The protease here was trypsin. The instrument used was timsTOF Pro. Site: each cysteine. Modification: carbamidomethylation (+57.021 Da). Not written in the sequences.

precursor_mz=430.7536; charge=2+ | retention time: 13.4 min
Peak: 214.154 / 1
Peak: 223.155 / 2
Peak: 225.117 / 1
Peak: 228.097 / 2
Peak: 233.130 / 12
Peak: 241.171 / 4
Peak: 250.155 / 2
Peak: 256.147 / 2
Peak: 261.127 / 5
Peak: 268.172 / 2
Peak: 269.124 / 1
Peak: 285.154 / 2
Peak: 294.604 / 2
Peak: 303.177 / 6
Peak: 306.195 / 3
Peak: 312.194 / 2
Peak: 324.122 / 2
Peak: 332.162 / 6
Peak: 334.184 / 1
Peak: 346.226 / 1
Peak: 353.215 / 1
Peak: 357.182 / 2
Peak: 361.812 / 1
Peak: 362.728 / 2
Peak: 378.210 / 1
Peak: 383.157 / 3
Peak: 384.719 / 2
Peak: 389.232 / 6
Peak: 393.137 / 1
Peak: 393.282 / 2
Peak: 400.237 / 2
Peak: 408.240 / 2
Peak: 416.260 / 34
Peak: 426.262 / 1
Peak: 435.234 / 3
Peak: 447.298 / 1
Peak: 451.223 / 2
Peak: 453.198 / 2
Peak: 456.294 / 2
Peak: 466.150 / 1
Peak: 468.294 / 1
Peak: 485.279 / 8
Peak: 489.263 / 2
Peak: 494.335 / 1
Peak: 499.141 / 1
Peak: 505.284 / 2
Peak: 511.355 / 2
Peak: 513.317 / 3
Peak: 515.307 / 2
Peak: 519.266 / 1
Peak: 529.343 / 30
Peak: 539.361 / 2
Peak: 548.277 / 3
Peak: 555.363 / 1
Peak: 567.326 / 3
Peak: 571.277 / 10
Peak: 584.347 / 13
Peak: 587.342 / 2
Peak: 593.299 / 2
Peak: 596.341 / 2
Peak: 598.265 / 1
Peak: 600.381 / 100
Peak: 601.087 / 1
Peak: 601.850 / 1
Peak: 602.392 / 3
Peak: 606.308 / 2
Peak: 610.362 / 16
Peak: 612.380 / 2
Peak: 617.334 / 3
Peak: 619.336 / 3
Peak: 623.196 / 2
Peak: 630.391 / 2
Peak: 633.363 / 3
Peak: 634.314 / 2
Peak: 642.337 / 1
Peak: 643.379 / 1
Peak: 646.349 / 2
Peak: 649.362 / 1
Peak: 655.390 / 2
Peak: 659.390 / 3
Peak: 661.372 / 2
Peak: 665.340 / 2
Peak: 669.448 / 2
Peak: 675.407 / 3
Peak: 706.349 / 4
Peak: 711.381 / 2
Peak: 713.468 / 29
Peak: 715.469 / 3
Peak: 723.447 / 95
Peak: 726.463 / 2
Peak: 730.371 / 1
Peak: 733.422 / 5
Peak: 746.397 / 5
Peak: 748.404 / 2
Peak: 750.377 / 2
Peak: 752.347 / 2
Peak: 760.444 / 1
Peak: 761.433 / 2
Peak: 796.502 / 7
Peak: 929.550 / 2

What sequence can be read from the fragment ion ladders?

At charge 2+, a precursor m/z of 430.7536 gives a neutral mass of 859.493 Da.

y ions, from the C-terminus, starting at water plus a proton (19.018):
y2 303.177: +284.159 = a gap that fits Q + R (order open)
y3 416.260: +113.083 = L/I
y4 529.343: +113.083 = L/I
y5 600.381: +71.038 = A
y6 713.468: +113.087 = L/I
The whole peptide (MH+) lies 147.03 above the last y ion, matching M(+15.99)

We read the b series from the N-terminus, starting from a proton (1.007):
b2 261.127: +260.120 = a gap that fits L/I + M(+15.99), or P + Y (order open)
b3 332.162: +71.035 = A

These singly charged ions give only part of the sequence: M(+15.99)LALL<gap 284.159>. Mass does not tell L from I, so L stands for either.

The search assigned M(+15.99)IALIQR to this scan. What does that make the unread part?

284.159 Da is QR, whose residues add up to 284.160.
The peptide's calculated mass is 859.495 Da.

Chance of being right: 95%
Interpreted peaks: y2 303.177, y3 416.260, y4 529.343, y5 600.381, y6 713.468, b2 261.127, b3 332.162, b5-CH4SO 494.335, a2 233.130